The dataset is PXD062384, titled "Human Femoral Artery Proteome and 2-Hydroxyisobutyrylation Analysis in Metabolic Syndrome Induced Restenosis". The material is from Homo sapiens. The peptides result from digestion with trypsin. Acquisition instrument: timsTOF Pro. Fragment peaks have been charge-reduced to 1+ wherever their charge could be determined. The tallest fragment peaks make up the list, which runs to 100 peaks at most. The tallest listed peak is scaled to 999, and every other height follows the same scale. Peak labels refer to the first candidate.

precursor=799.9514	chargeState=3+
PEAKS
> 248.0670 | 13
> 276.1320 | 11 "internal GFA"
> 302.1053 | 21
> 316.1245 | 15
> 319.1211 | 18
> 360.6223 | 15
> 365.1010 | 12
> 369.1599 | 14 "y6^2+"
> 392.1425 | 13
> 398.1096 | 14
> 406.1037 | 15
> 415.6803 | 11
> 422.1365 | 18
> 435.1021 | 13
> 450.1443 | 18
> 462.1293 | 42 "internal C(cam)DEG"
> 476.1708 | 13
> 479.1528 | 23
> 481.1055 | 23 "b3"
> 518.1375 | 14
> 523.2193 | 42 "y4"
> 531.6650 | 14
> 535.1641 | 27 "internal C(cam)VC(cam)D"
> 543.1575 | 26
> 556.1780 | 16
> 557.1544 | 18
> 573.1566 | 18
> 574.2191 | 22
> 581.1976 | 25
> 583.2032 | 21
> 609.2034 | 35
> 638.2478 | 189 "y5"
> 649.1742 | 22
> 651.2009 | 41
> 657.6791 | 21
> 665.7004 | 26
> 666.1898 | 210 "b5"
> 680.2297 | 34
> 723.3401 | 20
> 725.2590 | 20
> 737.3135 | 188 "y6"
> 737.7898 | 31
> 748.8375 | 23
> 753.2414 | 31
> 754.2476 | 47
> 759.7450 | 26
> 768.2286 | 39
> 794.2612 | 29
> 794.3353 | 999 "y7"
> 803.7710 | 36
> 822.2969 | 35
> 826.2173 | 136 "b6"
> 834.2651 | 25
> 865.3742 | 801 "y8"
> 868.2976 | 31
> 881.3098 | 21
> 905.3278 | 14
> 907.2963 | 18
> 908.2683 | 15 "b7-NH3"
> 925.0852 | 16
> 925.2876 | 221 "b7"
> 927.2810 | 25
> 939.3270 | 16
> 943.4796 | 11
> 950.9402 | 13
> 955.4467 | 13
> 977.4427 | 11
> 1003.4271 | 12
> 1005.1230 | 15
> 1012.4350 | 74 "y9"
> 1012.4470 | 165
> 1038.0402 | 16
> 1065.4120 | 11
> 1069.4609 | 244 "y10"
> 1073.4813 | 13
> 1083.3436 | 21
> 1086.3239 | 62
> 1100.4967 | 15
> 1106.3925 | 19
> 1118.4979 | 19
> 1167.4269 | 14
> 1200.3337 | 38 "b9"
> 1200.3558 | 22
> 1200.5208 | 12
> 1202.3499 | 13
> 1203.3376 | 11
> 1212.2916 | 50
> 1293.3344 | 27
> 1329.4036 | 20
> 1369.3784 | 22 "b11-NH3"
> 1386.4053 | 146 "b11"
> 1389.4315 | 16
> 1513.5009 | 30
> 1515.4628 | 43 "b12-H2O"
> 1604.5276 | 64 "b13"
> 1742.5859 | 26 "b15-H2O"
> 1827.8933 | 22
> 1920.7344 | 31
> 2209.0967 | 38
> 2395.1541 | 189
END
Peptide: C(cys)EEGQC(cam)VC(cam)DEGFAGVDC(cam)SEK [0.85]
Mass error: +0.0 ppm
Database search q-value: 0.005
Protein match: Tenascin (TNC, P24821)